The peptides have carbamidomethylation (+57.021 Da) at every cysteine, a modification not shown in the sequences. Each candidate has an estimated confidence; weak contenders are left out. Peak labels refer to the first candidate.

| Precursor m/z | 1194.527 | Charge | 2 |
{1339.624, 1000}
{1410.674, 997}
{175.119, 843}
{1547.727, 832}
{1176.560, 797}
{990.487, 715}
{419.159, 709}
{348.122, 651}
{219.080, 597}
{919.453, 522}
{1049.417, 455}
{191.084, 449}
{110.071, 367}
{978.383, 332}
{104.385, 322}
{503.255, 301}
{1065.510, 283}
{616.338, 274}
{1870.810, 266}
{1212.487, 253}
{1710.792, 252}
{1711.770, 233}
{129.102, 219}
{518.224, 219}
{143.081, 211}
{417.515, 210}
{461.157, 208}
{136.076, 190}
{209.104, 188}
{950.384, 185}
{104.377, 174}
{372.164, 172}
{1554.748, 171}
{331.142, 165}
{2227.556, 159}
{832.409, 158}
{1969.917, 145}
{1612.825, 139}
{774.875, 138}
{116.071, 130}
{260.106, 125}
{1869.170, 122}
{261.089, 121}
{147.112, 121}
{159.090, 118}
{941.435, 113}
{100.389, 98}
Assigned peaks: 175.119 = y1, 503.255 = y4, 616.338 = y5, 832.409 = y7, 919.453 = y8, 990.487 = y9, 1176.560 = y10, 1339.624 = y11, 1410.674 = y12, 1547.727 = y13, 1710.792 = y14, 1870.810 = y15, 1969.917 = y16, 219.080 = b2, 348.122 = b3, 419.159 = b4, 518.224 = b5, 978.383 = b8, 1049.417 = b9, 1212.487 = b10, 191.084 = a2, 950.384 = a8, 209.104 = internal HA, 260.106 = internal VC, 261.089 = internal ME, 331.142 = internal AVC, 372.164 = internal YHA, 461.157 = internal CYH, 110.071 = imm H, 136.076 = imm Y, 159.090 = imm W
Top candidate: SMEAVCYHAYWASSELAQER (0.99)
Mods: only the fixed ones
Intensity explained: 82%
Bonds covered: 15 of 19
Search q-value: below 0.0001
Taxon: Bordetella bronchiseptica
Measured neutral mass: 2387.039 Da
Residues whose order the peaks leave open: S1-M2, S14-E15, A17-E19

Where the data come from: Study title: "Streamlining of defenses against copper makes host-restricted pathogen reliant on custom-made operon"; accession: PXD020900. organism=Bordetella bronchiseptica. Experimental condition: material: cells; medium: Stainer-Scholte medium. Proteins were digested with trypsin. MS instrument: Q Exactive.